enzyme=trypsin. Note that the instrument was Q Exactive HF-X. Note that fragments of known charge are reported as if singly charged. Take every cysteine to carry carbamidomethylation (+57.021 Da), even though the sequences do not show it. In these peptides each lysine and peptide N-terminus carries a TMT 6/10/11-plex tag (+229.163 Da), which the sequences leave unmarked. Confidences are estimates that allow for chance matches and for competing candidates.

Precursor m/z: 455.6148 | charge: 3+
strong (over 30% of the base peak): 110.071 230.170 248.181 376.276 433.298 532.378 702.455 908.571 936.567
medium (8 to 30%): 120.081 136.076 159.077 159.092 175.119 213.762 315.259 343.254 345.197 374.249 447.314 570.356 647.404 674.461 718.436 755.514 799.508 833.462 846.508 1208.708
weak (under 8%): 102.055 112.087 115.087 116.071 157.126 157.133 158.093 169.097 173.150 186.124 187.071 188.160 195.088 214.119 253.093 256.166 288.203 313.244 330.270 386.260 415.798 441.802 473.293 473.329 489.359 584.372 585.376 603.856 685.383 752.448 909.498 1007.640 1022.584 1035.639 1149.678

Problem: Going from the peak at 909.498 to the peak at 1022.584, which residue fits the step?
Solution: For a gap of 113.086, the match is leucine or isoleucine (L/I), with residue mass 113.084.

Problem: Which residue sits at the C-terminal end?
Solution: R, that is, arginine.

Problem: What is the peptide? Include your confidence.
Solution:
- ILFDDKR (confidence 0.98)

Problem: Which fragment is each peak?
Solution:
- imm(R-NH3), 112.087
- imm(F), 120.081
- y1-NH3+, 158.093
- y1+, 175.119
- intact tag, 230.170
- a1+, 315.259
- b1+, 343.254
- y2+, 532.378
- y3+, 647.404
- b4+, 718.436
- b5+, 833.462
- y5+, 909.498
- y6+, 1022.584

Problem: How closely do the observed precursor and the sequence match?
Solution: theoretical_mz=455.6149; error=-0.3 ppm.